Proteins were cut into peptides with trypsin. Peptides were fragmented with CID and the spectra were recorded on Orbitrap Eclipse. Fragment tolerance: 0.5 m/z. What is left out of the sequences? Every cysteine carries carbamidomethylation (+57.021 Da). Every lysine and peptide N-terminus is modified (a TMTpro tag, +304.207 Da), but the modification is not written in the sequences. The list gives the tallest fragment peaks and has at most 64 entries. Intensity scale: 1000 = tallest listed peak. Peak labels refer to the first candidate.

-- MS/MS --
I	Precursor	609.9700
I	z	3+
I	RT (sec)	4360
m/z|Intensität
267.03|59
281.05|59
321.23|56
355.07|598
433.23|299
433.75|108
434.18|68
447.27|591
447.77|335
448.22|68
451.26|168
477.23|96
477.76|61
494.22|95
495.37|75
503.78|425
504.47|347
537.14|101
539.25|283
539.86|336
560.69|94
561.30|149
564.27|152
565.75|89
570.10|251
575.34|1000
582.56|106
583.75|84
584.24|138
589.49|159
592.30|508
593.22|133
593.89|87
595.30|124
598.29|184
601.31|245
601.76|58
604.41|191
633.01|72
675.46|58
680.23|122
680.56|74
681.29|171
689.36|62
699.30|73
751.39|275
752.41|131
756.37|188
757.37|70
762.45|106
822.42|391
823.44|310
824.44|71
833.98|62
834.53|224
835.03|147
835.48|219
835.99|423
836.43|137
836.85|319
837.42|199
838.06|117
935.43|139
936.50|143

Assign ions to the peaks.
y4	494.22
y5	680.23
y6	751.39
y7	822.42
y8	935.43
y9 2+	537.14
b3	699.30
b4	756.37
b5 2+	447.27
b6 2+	503.78
b7 2+	539.25
y4-NH3	477.23
b3-H2O	681.29
y10 2+ or b8-H2O 2+	565.75
y6 M+1	752.41
b4 M+1	757.37

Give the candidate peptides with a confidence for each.
ACYGHLAAWMTSR 0.99

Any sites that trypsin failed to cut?
Missed cleavages: none.

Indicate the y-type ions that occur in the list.
y4, y5, y6, y7, y8 and y9.